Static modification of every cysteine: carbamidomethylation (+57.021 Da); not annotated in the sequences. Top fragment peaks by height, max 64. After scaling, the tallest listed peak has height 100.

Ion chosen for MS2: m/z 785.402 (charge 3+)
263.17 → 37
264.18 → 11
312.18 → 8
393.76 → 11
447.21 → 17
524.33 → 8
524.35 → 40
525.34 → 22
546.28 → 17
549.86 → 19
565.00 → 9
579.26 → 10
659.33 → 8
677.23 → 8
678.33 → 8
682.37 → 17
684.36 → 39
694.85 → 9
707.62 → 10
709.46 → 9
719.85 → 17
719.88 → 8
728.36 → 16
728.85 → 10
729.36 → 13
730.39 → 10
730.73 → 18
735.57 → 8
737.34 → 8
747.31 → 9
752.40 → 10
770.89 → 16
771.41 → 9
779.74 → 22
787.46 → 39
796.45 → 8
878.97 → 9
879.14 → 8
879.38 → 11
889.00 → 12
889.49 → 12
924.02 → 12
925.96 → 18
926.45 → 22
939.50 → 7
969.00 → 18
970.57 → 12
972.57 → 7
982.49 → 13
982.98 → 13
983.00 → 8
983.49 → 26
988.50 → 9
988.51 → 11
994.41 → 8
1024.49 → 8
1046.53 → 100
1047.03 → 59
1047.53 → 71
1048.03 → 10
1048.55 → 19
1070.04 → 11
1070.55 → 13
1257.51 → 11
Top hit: TNYEAGKDDYVKALPGQLKPF (99%)
Mods: none
Chemical formula: C108H164N26O33
Monoisotopic mass: 2353.1954 Da
Cleavages seen: 12 of 20
Source protein: Glutathione S-transferase P (GSTP1, P09211)
Species: Homo sapiens
Precursor neutral mass: 2353.184 Da
Ions assigned: y2 263.17, y7²⁺ 393.76, y9 970.57, y10²⁺ 549.86, y17²⁺ 924.02, y18²⁺ 988.51, y19²⁺ 1070.55, b8 879.38, b9 994.41, b13²⁺ 728.36, b17²⁺ 926.45, b18²⁺ 982.98, b19²⁺ 1046.53, b7-NH3 747.31, b5 or b10²⁺ 579.26, precursor-H2O³⁺ 779.74

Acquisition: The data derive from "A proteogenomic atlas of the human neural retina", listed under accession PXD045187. The sample is from Homo sapiens. The sample: material: neural retina; clinical group: healthy (no visual impairment). The protease here was chymotrypsin. Instrument: timsTOF Pro 2. The fragment scans are low resolution (about ±0.5 m/z).